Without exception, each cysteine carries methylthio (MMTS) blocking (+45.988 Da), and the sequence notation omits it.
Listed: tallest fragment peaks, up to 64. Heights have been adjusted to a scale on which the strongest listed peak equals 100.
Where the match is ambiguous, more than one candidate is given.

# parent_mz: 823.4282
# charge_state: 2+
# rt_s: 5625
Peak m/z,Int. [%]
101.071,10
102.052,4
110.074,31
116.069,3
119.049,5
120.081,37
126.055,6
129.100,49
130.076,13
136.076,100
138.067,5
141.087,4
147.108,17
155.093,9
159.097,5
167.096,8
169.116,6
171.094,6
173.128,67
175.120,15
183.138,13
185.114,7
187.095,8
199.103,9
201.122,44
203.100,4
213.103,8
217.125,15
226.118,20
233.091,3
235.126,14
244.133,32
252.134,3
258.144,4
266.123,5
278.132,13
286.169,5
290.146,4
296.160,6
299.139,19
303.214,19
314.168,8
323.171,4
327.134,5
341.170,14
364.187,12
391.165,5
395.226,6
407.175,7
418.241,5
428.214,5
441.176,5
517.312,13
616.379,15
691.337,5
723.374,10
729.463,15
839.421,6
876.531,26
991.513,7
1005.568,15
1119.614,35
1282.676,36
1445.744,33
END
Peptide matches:
  TVYYNEFLVVDRK: almost certain, 99%
Modifications: none
Chemical formula: C77H116N18O22
Bond coverage: 10 of 12
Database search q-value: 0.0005
What each peak is:
136.076,imm(Y)
173.128,a(2)
201.122,b(2)
120.081,imm(F)
1282.676,y(10)
1119.614,y(9)
1445.744,y(11)
876.531,y(7)
303.214,y(2)
299.139,internal-YY-CO
1005.568,y(8)
729.463,y(6)
616.379,y(5)
517.312,y(4)
364.187,b(3)
723.374,y(11)++
314.168,internal-VVD
327.134,internal-YY
418.241,y(3)
441.176,internal-YYN

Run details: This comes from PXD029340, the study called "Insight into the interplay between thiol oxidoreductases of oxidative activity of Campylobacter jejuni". Species: Campylobacter jejuni subsp. jejuni 81116. The study characterises the oxidative Dsb disulfide-bond system of Campylobacter jejuni, combining structural and biochemical work on two monomeric DsbA proteins. Comparative proteomics of periplasmic extracts compared wild-type cells with a double mutant lacking DsbA1 and C8J_1298, with three biological replicates each, to identify Dsb substrates. Digest: trypsin. For these measurements the instrument was Q Exactive.